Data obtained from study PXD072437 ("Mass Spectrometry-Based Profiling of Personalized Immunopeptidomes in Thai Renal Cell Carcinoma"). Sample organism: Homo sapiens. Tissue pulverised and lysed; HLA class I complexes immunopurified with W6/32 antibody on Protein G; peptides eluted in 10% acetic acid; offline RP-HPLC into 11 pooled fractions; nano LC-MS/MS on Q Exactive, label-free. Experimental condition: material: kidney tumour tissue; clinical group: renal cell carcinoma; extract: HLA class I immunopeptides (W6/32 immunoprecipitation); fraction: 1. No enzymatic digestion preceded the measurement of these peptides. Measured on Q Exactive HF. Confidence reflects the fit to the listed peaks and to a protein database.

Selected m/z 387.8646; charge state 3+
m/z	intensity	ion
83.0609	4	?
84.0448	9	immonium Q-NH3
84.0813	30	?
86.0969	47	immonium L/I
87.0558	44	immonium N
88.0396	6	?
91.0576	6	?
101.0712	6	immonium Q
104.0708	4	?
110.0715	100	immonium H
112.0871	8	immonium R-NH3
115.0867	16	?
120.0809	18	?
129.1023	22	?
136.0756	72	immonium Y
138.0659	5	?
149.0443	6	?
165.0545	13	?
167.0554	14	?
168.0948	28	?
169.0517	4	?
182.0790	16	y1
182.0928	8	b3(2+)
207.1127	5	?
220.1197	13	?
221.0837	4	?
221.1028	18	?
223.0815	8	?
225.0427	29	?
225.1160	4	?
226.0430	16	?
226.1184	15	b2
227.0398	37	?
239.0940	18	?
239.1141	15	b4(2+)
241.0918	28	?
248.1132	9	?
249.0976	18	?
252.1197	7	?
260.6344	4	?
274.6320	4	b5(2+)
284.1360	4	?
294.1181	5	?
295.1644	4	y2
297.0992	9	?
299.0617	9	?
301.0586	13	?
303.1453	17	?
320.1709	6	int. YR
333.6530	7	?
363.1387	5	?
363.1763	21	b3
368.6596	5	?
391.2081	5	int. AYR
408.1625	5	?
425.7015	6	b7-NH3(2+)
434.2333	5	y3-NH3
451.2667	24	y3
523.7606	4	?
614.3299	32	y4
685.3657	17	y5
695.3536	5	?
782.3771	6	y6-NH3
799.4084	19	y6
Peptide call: PQHNAYRLY, probability 0.99
Chemical formula: C53H76N16O14; Monoisotopic mass: 1160.5727 Da; Mass error: -0.6 ppm; Backbone bonds with an ion: 7 of 8; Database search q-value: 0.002; Neutral mass: 1160.572 Da